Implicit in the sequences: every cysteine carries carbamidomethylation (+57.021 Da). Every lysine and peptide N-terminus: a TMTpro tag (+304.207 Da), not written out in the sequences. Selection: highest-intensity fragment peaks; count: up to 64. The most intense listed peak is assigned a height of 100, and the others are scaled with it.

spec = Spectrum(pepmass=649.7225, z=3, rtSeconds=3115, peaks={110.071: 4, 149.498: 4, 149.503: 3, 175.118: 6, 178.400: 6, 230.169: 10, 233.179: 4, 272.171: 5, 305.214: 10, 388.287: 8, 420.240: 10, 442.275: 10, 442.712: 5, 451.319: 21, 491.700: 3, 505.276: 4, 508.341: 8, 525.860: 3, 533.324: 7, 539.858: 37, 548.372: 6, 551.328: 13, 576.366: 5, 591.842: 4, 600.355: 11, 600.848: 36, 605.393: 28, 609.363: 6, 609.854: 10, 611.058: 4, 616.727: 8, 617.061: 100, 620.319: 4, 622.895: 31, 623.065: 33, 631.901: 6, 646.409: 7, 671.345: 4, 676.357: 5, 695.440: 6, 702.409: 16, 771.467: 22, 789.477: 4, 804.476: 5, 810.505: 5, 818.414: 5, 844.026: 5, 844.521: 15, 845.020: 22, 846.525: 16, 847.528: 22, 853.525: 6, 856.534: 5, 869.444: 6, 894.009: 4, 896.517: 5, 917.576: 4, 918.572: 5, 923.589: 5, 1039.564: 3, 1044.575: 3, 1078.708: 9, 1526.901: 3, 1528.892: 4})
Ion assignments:
451.32 → y1 +K
508.34 → y2 +G
605.39 → y3 +P
869.44 → y5 +PS(ph)
420.24 → b1 +D
533.32 → b2 +I
646.41 → b3 +L
1078.71 → b4 +K
539.86 → b4^2
771.47 → y5-98
622.90 → b6-98^2
617.06 → p-98^3
305.21 → intact tag
Shortlist:
1) DILKPS(ph)PGK (confident)
Modified residues: phosphorylation on S6; Elemental formula: C67[13C]21H151N14[15N]6O25P; Monoisotopic mass: 1946.1424 Da; Precursor error: +1.7 ppm; Bonds covered: 7 of 8; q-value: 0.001; Source protein: Sodium- and chloride-dependent taurine transporter (SLC6A6, P31641); Protein positions: 16-24; Species: Homo sapiens

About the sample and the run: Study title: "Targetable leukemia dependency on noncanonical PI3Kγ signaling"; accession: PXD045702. The specimen is from Homo sapiens. Conditions of this sample: extract: phosphopeptide enrichment (Fe-NTA). Peptides were generated by digestion with trypsin. Spectra were acquired by HCD fragmentation; the instrument was Orbitrap Fusion Lumos.